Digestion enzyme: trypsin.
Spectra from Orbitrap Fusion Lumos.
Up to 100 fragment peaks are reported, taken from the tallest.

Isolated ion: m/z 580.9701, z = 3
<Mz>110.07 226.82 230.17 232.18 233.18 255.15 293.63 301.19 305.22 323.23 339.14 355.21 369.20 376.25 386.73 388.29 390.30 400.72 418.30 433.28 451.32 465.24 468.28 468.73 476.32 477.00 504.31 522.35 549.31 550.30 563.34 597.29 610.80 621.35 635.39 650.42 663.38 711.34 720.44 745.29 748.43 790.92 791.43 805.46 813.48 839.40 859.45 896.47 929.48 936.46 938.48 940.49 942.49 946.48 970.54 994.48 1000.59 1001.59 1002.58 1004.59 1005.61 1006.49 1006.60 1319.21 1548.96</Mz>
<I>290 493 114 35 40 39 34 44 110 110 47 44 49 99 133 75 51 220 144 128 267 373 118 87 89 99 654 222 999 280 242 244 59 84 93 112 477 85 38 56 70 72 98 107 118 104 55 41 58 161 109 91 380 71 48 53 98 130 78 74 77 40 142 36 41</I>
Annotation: 369.20 = y3 +HGR | 597.29 = y5 +PM | 711.34 = y6 +N | 839.40 = y8 +GA | 468.73 = y9^2+ +P | 376.25 = b1 +[TMTpro]-A | 433.28 = b2 +G | 504.31 = b3 +A | 748.43 = b5 +PF | 805.46 = b6 +G | 476.32 = a3 | 720.44 = a5 | 110.07 = imm. H | 305.22 = cleaved tag
Proposed sequence: [TMTpro]-AGAPFGPGANPMHGR - 99%
PTMs: a TMTpro tag on the N-terminus
Elemental formula: C70[13C]7H118N22[15N]2O20S
Theoretical neutral mass: 1739.8850 Da
Mass error: +2.0 ppm
Share of listed intensity explained: 23%
Bonds covered: 9 of 14
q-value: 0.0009
Neutral mass: 1739.888 Da
Probable co-eluting peptide: [TMTpro]-MNIHEYQAK[TMTpro]/3 at m/z 581.32, with 451.32 = y1 | 522.35 = y2 | 550.30 = b2 | 650.42 = y3 | 663.38 = b3 | 813.48 = y4 | 929.48 = b5